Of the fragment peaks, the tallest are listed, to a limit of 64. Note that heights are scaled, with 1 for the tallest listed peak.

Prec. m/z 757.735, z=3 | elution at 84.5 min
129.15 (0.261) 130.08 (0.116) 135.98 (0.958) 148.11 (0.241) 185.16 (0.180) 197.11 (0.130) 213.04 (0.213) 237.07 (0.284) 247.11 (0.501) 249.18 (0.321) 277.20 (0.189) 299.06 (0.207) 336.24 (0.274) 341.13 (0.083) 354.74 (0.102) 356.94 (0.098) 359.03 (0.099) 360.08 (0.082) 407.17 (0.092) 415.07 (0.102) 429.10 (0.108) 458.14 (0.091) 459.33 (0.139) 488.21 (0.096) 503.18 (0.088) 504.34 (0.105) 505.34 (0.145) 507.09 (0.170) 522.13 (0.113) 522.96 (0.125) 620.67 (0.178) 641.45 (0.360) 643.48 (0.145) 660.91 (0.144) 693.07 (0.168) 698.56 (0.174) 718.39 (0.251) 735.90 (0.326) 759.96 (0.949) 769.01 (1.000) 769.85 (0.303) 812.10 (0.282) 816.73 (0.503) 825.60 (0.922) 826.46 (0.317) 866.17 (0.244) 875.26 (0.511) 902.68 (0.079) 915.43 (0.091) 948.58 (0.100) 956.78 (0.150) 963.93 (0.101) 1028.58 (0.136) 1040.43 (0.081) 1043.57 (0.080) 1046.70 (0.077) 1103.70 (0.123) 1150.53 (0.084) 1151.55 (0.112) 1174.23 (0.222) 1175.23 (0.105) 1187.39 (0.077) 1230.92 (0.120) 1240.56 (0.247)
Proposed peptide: VHVADNGLKTDIGDTLVYIVE [confident]
Modifications: none
Matched intensity: 51%
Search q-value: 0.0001
Peak assignments:
135.98 immonium Y
148.11 y1
237.07 b2
247.11 y2
336.24 b3
407.17 b4
504.34 b5-H2O
505.34 y4-H2O
660.91 b13 2+
718.39 b14 2+
759.96 b15-H2O 2+
769.01 b15 2+
816.73 b16-H2O 2+
825.60 b16 2+
866.17 b17-H2O 2+
875.26 b17 2+ or y16 2+
956.78 b18 2+
1150.53 b11

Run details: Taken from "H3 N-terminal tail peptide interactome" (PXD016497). Material from Xenopus laevis was analysed. Sample conditions: material: egg extract; extract: biotinylated H3.3 N-terminal tail peptide pull-down, streptavidin beads. Proteins were proteolysed with trypsin. Instrument: Orbitrap Fusion; fragmentation: HCD. Low-resolution MS/MS; allow 0.5 m/z on fragment masses.